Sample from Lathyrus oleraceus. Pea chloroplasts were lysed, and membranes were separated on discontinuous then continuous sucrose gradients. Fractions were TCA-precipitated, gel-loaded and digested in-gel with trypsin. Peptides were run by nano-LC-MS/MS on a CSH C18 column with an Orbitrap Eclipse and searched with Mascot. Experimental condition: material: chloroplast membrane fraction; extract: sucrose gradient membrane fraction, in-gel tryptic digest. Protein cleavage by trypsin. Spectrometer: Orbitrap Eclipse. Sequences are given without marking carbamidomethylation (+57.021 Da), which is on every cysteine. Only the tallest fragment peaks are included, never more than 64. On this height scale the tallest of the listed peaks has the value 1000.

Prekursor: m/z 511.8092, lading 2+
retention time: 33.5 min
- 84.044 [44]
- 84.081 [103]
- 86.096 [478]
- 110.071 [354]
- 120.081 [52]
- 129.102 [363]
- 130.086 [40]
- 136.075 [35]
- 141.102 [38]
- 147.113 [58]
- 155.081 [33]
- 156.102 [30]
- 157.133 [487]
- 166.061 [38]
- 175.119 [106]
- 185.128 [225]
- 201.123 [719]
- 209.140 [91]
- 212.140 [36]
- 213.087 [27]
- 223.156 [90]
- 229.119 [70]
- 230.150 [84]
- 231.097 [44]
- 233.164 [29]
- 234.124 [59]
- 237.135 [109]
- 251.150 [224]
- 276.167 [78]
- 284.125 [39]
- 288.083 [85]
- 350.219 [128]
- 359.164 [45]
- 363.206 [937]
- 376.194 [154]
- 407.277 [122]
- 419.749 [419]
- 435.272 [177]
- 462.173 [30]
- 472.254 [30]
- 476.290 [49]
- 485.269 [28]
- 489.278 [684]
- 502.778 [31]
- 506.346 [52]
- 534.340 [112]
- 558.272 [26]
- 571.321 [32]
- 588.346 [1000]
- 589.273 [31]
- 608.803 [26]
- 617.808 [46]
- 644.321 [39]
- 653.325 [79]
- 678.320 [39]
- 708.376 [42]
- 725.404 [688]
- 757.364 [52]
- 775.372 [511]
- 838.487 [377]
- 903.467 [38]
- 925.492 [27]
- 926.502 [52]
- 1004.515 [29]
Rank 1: AILHVLSNR, probability 99%
Modified residues: none
Monoisotopic mass: 1021.6033 Da
Bonds covered: 7 of 8
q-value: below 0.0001
Species: Pisum sativum
Observed mass: 1021.604 Da
Stretches of unproven order: S7-N8
Peak annotations: 588.346 = y5, 363.206 = y6²⁺, 201.123 = int LS, 725.404 = y6, 489.278 = y4, 157.133 = a2, 86.096 = imm L/I, 419.749 = y7²⁺, 838.487 = y7, 110.071 = imm H, 185.128 = b2, 251.150 = int LH, 435.272 = b4, 376.194 = y3, 350.219 = int LHV, 407.277 = a4, 534.340 = b5, 237.135 = int HV, 175.119 = y1, 209.140 = int HV-CO, 223.156 = int LH-CO, 506.346 = a5, 476.290 = y8²⁺, 359.164 = y3-NH3, 708.376 = y6-NH3, 571.321 = y5-NH3, 472.254 = y4-NH3